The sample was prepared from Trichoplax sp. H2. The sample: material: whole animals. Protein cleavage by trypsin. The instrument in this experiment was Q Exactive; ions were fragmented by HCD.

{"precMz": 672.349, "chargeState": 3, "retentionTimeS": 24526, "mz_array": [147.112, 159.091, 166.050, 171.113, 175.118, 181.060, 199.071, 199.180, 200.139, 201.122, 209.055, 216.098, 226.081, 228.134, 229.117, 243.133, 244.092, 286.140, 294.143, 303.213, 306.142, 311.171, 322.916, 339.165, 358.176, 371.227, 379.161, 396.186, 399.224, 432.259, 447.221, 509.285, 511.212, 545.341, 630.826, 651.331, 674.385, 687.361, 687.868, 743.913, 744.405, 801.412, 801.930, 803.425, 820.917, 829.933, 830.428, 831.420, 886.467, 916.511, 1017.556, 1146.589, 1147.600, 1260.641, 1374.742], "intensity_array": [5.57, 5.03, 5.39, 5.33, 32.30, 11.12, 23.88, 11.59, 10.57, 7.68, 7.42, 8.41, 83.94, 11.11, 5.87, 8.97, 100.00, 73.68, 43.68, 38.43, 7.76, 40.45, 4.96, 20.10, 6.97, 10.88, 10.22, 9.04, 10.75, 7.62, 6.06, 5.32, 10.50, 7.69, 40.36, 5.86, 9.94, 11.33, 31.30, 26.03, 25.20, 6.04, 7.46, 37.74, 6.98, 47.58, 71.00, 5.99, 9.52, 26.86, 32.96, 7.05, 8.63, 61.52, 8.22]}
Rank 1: ENIGDLINETLEELEKR (confidence 0.99)
PTMs: none | Calculated mass: 2014.0219 Da | Explained intensity: 76% | Backbone bonds with an ion: 15 of 16 | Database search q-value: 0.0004 | Protein match: Uncharacterized protein (TRIADDRAFT_25747, B3RY05) | Location: 198-214
Assigned peaks:
b2 244.09
b2-H2O 226.08
int(IGD) 286.14
y14 2+ isotope 830.43
y10 1260.64
y14 2+ 829.93
y10 2+ 630.83
y2 303.21
y6 803.43
y8 1017.56
y1 175.12
y7 916.51
y12 2+ 743.91
b3-H2O 339.17
y11 2+ 687.36
int(NI) 228.13
int(LEK) 371.23
int(IGDL) 399.22
int(NI-CO) 200.14
b5-H2O 511.21
y5 674.39
y15 2+ 886.47
b4-H2O 396.19
int(LE) 243.13
y9 isotope 1147.60
a2 216.10
y4 545.34
int(DL-CO) 201.12
y3 432.26
y9 1146.59
y14-H2O 2+ 820.92
y13 2+ 801.41
int(DL) 229.12
int(IG) 171.11
y8 2+ 509.29